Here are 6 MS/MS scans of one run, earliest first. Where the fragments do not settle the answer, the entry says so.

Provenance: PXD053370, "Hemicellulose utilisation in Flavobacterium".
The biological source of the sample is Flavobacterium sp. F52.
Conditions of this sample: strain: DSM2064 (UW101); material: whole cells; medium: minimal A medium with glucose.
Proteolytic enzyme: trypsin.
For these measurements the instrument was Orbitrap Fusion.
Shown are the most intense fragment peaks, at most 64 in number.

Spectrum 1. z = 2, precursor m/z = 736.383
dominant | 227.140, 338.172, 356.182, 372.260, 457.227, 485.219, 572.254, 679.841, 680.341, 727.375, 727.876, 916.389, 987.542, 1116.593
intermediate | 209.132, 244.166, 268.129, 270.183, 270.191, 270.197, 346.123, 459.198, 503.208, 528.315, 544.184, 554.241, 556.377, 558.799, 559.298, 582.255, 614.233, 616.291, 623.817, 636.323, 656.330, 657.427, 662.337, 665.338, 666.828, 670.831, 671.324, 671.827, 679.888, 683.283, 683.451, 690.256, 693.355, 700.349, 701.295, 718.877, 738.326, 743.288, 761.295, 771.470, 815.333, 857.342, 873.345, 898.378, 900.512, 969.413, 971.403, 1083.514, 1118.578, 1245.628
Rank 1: [+26.0157]-ISEESENTALKPK
Probability correct: 85%
Monoisotopic mass: 1470.7566 Da; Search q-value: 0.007; Measured neutral mass: 1470.751 Da
Ion assignments: b2-H2O = 209.13, b2 = 227.14, y2 = 244.17, b3-H2O = 338.17, SEE internal = 346.12, b3 = 356.18, y3 = 372.26, a4 = 457.23, b4 = 485.22, b5-H2O = 554.24, y5 = 556.38, y10^2 = 558.80, b5 = 572.25, y6 = 657.43, y12^2 = 666.83, b6-H2O = 683.28, b6 = 701.30, precursor-H2O^2 = 727.38, precursor-NH3^2 = 727.88, y7 = 771.47, b7 = 815.33, b8-H2O = 898.38, y8 = 900.51, b8 = 916.39, b9-H2O = 969.41, y9 = 987.54, y10 = 1116.59, y11 = 1245.63

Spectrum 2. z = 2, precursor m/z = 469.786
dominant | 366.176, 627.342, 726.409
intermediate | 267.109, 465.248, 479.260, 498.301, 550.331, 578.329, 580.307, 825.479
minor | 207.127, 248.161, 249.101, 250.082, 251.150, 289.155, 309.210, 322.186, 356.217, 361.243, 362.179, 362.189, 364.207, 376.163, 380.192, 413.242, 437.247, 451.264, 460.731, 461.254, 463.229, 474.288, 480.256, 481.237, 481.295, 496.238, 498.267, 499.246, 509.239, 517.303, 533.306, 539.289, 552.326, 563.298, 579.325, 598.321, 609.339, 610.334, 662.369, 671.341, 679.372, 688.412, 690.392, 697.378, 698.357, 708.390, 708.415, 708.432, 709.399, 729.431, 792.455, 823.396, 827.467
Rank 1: LVVEHITK
Probability correct: 99%
Elemental formula: C43H75N11O12; Monoisotopic mass: 937.5597 Da; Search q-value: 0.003; Measured neutral mass: 937.557 Da; Cleavage: one end was not made by the enzyme
Ion assignments: y2 = 248.16, HI internal = 251.15, EH internal = 267.11, y3 = 361.24, EHI-H2O internal = 362.18, VEH internal = 366.18, EHI internal = 380.19, y7^2 = 413.24, VEHI internal = 479.26, EHIT internal = 481.24, y4 = 498.30, a5 = 550.33, b5 = 578.33, y5 = 627.34, y6 = 726.41, b7 = 792.46, y7 = 825.48

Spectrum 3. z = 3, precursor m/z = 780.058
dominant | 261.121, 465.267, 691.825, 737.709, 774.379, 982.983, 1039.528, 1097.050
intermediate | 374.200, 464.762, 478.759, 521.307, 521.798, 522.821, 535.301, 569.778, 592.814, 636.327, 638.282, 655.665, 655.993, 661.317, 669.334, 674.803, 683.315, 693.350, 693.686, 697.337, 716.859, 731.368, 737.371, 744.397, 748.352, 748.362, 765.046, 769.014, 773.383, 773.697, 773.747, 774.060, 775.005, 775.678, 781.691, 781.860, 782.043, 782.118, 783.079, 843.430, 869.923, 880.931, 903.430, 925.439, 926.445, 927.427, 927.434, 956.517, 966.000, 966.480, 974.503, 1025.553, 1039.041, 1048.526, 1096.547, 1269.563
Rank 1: FPQNKDIIIN[+0.9840]SEAEHNLINQ
Probability correct: 90%
Elemental formula: C102H160N28O35; Monoisotopic mass: 2337.1601 Da; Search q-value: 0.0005; Measured neutral mass: 2337.152 Da
Ion assignments: y2 = 261.12, y3 = 374.20, b8^2 = 478.76, b9^2 = 535.30, b10^2 = 592.81, b11^2 = 636.33, y17^3 = 655.99, y12-NH3^2 = 683.32, y12^2 = 691.83, y13^2 = 748.36, precursor-H2O^3 = 774.06, precursor-NH3^3 = 774.38, b7 = 843.43, b16^2 = 926.45, b8 = 956.52, b17^2 = 982.98, b18^2 = 1039.53, b19^2 = 1096.55, b19^2+i = 1097.05, y11 = 1269.56

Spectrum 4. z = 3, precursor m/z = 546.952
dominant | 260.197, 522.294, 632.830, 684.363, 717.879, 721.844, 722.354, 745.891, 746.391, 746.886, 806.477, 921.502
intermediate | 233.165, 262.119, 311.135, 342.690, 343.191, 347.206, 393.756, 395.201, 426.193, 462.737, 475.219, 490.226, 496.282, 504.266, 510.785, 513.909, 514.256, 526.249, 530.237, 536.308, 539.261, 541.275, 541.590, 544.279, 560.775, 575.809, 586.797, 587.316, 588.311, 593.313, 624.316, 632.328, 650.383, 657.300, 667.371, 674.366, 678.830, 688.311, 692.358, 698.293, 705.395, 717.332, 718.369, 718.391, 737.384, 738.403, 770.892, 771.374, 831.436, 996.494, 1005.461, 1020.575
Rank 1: FGGIN[+0.9840]EVDGVKFDLK
Probability correct: 95%
Elemental formula: C75H115N17O24; Monoisotopic mass: 1637.8301 Da; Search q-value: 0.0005; Measured neutral mass: 1637.834 Da
Ion assignments: y2 = 260.20, b3 = 262.12, b5 = 490.23, y9^2 = 510.79, y4 = 522.29, precursor-NH3^3 = 541.28, y11-NH3^2 = 624.32, y11^2 = 632.83, y5 = 650.38, y13^2 = 717.88, y14-H2O^2 = 737.38, y14^2 = 746.39, y7 = 806.48, y8 = 921.50, y9 = 1020.58

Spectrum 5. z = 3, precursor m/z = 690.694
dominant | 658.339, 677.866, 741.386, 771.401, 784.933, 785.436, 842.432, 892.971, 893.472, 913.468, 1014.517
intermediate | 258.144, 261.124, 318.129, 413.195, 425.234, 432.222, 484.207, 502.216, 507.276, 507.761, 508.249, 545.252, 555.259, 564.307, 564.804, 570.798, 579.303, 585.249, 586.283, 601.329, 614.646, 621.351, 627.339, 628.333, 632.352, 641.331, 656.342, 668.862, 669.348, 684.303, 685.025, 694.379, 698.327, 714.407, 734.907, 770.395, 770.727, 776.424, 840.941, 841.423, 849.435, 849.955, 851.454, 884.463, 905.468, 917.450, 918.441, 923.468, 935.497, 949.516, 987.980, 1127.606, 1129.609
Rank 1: N[+0.9840]GISETINILTATPHSSSVK
Probability correct: 98%
Elemental formula: C88H148N24O33; Monoisotopic mass: 2069.0641 Da; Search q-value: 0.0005; Measured neutral mass: 2069.060 Da
Ion assignments: a3 = 258.14, SET internal = 318.13, b5-H2O = 484.21, b5 = 502.22, y5 = 507.28, y10^2 = 507.76, y11^2 = 564.31, b6-H2O = 585.25, y13-H2O^2 = 668.86, y13-NH3^2 = 669.35, y13^2 = 677.87, precursor-NH3^3 = 685.03, b7-H2O = 698.33, y7 = 741.39, y15-NH3^2 = 776.42, y15^2 = 784.93, y15^2+i = 785.44, y16-NH3^2 = 840.94, y8 = 842.43, y17-NH3^2 = 884.46, y17^2 = 892.97, y17^2+i = 893.47, y9 = 913.47, y18^2 = 949.52, y10 = 1014.52, y11 = 1127.61

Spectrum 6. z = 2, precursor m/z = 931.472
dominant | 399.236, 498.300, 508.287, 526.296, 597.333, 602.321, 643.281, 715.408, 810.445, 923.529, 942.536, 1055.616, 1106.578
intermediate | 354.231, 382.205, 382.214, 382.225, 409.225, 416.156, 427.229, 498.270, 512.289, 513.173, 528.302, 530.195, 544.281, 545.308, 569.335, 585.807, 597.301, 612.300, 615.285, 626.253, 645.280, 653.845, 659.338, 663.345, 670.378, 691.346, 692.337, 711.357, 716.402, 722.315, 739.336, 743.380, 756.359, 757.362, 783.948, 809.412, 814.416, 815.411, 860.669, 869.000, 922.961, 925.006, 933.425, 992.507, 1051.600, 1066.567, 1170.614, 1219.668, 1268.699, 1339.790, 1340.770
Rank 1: DNWNILPSLSYIGVN[+0.9840]R
Probability correct: 70%
Measured neutral mass: 1860.929 Da
Ion assignments: b3 = 416.16, b4-NH3 = 513.17, b4 = 530.20, a5 = 615.29, b5-NH3 = 626.25, b5 = 643.28, b6-NH3 = 739.34, b6 = 756.36, y7 = 809.41, precursor-NH3^2 = 922.96, y9-NH3 = 992.51, y10 = 1106.58, y11 = 1219.67